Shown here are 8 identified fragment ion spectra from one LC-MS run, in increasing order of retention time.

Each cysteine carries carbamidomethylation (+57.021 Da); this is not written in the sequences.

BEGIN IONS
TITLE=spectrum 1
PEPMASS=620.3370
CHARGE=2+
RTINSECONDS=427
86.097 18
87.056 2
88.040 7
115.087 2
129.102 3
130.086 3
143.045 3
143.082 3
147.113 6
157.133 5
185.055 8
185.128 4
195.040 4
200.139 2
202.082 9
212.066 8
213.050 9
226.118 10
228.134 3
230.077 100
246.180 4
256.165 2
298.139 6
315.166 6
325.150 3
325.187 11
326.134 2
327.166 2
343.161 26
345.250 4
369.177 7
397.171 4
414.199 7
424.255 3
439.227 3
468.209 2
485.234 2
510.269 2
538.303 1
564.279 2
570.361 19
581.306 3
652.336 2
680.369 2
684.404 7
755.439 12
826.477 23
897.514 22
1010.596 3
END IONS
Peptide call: DNLAAANPQVVK
Estimated confidence: confident
PTMs: none; Theoretical neutral mass: 1238.6619 Da; Precursor error: -2.0 ppm; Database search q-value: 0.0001; Neutral mass: 1238.659 Da
Peak identities:
86.097	Imm-L/I
87.056	Imm-N
88.040	a1
115.087	internal-AA-CO
129.102	y1-H2O
130.086	y1-NH3
143.082	internal-AA
147.113	y1
157.133	internal-LA-CO
185.128	internal-LA
200.139	internal-NL-CO
202.082	a2
212.066	b2-H2O
213.050	b2-NH3
226.118	internal-PQ
228.134	internal-NL
230.077	b2
246.180	y2
256.165	internal-LAA
315.166	a3
325.150	b3-H2O
325.187	internal-PQV
326.134	b3-NH3
343.161	b3
345.250	y3
397.171	b4-NH3
414.199	b4
424.255	internal-PQVV
439.227	internal-NPQV
468.209	b5-NH3
485.234	b5
570.361	y5
684.404	y6
755.439	y7
826.477	y8
897.514	y9
1010.596	y10

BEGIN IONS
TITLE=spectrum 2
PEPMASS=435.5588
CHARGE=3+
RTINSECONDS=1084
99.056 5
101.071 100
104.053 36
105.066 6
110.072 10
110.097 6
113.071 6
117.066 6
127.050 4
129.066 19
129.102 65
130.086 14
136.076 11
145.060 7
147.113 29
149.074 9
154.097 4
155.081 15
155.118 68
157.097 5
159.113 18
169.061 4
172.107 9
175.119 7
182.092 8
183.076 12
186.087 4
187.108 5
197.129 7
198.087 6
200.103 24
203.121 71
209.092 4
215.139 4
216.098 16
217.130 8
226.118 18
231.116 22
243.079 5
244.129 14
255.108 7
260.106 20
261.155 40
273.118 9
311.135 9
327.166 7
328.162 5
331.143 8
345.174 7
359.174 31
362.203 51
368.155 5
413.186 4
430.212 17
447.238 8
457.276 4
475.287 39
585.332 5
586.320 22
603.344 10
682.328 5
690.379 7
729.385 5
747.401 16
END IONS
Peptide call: VMQAQGSQLTNK
Estimated confidence: confident
PTMs: none; Theoretical neutral mass: 1303.6554 Da; Precursor error: -0.7 ppm; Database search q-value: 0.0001; Neutral mass: 1303.655 Da
Peak identities:
101.071	Imm-Q
104.053	Imm-M
117.066	internal-GS-CO
127.050	internal-GS-H2O
129.102	y1-H2O
130.086	y1-NH3
145.060	internal-GS
147.113	y1
172.107	internal-QA-CO
186.087	internal-QG
197.129	internal-LT-H2O
198.087	internal-SQ-H2O
200.103	internal-QA
203.121	a2
215.139	internal-LT
216.098	internal-SQ
231.116	b2
244.129	y2-NH3
255.108	internal-QGS-H2O
260.106	internal-MQ
261.155	y2
273.118	internal-QGS
328.162	internal-QAQ
331.143	internal-MQA
345.174	y3-NH3
359.174	b3
362.203	y3
413.186	b4-NH3
430.212	b4
457.276	y4-H2O
475.287	y4
585.332	y5-H2O
586.320	y5-NH3
603.344	y5
690.379	y6
729.385	y7-H2O
747.401	y7

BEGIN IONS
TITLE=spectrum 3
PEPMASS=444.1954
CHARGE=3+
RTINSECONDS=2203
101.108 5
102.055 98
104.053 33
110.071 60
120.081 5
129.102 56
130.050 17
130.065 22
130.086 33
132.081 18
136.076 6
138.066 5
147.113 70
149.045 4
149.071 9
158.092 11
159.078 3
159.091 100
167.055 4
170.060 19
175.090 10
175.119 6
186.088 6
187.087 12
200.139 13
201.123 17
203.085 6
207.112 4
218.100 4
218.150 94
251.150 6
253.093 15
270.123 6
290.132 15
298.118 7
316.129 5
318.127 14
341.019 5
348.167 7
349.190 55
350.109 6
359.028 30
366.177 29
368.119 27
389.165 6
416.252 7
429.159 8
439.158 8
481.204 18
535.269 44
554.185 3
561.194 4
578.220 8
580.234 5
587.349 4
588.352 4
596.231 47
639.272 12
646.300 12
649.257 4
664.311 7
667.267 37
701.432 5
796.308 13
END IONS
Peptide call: DLHDDAEWMAK
Estimated confidence: confident
PTMs: none; Theoretical neutral mass: 1329.5660 Da; Precursor error: -1.2 ppm; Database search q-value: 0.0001; Neutral mass: 1329.564 Da
Peak identities:
101.108	Imm-K
102.055	Imm-E
104.053	Imm-M
110.071	Imm-H
129.102	y1-H2O
130.086	y1-NH3
147.113	y1
159.091	Imm-W
175.090	internal-MA-CO
200.139	y2-H2O
201.123	a2
203.085	internal-MA
218.150	y2
251.150	internal-LH
253.093	internal-HD
290.132	internal-WM-CO
298.118	internal-EW-H2O
316.129	internal-EW
318.127	internal-WM
348.167	b3-H2O
349.190	y3
366.177	b3
368.119	internal-HDD
389.165	internal-WMA
439.158	internal-HDDA
481.204	b4
535.269	y4
578.220	b5-H2O
596.231	b5
639.272	a6
646.300	y5-H2O
649.257	b6-H2O
664.311	y5
667.267	b6
796.308	b7

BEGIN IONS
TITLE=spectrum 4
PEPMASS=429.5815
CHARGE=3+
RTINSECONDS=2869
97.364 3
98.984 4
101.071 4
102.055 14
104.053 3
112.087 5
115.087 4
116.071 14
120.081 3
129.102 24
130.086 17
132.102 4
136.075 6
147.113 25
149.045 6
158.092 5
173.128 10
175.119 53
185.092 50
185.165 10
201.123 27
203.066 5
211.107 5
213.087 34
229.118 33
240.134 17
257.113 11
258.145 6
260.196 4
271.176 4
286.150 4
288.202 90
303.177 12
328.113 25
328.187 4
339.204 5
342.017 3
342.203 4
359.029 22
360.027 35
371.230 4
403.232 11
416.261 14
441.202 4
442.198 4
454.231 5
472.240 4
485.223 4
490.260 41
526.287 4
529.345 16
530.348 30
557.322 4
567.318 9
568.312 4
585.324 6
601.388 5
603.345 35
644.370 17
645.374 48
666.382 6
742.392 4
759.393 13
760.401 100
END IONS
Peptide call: EKVDLVISDLR
Estimated confidence: confident
PTMs: none; Theoretical neutral mass: 1285.7242 Da; Precursor error: -1.2 ppm; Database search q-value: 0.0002; Neutral mass: 1285.723 Da
Peak identities:
102.055	a1
112.087	Imm-R-NH3
158.092	y1-NH3
175.119	y1
240.134	b2-H2O
258.145	b2
271.176	y2-NH3
288.202	y2
328.187	internal-VDL
339.204	b3-H2O
403.232	y3
454.231	b4-H2O
472.240	b4
490.260	y4
567.318	b5-H2O
585.324	b5
603.345	y5
666.382	b6-H2O

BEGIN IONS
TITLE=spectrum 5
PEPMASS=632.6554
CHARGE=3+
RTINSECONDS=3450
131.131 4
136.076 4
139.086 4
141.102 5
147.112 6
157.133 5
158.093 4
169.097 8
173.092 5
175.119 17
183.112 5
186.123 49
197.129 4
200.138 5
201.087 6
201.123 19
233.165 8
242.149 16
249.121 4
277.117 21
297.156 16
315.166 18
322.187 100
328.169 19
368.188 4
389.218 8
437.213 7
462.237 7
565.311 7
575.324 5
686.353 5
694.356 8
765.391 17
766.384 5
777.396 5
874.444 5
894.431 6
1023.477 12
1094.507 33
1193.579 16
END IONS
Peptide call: GKEFIQVAEEAEKDFR
Estimated confidence: confident
PTMs: none; Theoretical neutral mass: 1894.9425 Da; Precursor error: +1.0 ppm; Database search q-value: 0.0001; Neutral mass: 1894.944 Da
Peak identities:
158.093	y1-NH3
169.097	b2-NH3
173.092	internal-AE-CO
175.119	y1
186.123	b2
201.087	internal-AE
242.149	internal-IQ
249.121	internal-EF-CO
277.117	internal-EF
297.156	b3-H2O
315.166	b3
322.187	y2
389.218	internal-FIQ
437.213	y3
462.237	b4
565.311	y4
575.324	b5
686.353	b6-NH3
694.356	y5
765.391	y6
894.431	y7
1023.477	y8
1094.507	y9
1193.579	y10

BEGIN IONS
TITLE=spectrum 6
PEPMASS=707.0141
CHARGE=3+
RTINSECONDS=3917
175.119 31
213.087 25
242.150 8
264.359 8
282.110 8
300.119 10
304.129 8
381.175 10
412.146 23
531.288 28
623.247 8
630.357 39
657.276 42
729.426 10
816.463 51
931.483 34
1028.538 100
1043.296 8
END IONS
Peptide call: QANDLDYASLPDSVVEQVR
Estimated confidence: probable
PTMs: none; Theoretical neutral mass: 2118.0229 Da; Precursor error: -1.2 ppm; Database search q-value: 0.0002; Neutral mass: 2118.020 Da
Peak identities:
175.119	y1
213.087	internal-PD
282.110	internal-PDS-H2O
300.119	internal-PDS
412.146	b4-NH3
531.288	y4
630.357	y5
729.426	y6
816.463	y7
931.483	y8
1028.538	y9

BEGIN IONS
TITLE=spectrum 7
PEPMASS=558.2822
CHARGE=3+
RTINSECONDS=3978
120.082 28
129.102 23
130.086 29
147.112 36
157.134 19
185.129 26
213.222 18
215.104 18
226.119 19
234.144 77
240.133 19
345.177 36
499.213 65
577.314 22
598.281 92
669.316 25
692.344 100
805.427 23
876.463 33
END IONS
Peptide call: SPQADVAQALDTLESK
Estimated confidence: confident
PTMs: none; Theoretical neutral mass: 1671.8315 Da; Precursor error: -4.0 ppm; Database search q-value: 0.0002; Neutral mass: 1671.825 Da
Peak identities:
129.102	y1-H2O
130.086	y1-NH3
147.112	y1
157.134	internal-AL-CO
185.129	internal-AL
215.104	internal-DV
226.119	internal-PQ
234.144	y2
345.177	y3-H2O
499.213	b5
577.314	y5
598.281	b6
669.316	b7
692.344	y6
805.427	y7
876.463	y8

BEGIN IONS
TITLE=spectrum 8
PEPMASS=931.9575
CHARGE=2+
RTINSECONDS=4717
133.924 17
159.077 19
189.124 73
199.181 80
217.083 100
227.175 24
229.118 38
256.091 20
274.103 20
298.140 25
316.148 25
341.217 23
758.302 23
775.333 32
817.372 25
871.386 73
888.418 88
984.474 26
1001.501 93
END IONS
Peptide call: LLNSEEMALLDSAASEVA
Estimated confidence: probable
PTMs: none; Theoretical neutral mass: 1861.8979 Da; Precursor error: +1.4 ppm; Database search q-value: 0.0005; Neutral mass: 1861.900 Da
Peak identities:
159.077	internal-SA
189.124	y2
199.181	a2
217.083	internal-SE
227.175	b2
229.118	internal-LD
256.091	internal-DSA-H2O
274.103	internal-DSA
298.140	internal-LDS-H2O
316.148	internal-LDS
341.217	b3
817.372	b7
871.386	b8-NH3
888.418	b8
984.474	b9-NH3
1001.501	b9

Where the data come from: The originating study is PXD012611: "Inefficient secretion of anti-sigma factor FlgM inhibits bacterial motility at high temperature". The material is from Escherichia coli. The digesting enzyme was trypsin. Instrument = Q Exactive.